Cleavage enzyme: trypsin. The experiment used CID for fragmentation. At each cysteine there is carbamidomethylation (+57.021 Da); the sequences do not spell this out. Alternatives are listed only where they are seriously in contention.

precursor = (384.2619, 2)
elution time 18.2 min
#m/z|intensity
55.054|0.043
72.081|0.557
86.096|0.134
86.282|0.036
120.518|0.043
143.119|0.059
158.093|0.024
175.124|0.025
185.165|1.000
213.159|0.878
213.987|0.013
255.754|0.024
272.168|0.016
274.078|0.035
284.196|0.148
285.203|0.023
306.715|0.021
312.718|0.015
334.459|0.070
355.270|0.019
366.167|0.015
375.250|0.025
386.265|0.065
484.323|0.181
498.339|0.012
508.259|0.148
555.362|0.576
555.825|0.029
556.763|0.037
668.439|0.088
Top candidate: VLAVPLR
Reliability: 35%
Other candidates: VLAVLPR - 35%; VLALPVR - 5%
Assignments (top candidate):
  72.08 V immonium
  86.10 L/I immonium
  158.09 y1-NH3
  185.17 a2
  213.16 b2
  284.20 b3
  484.32 y4
  555.36 y5
  668.44 y6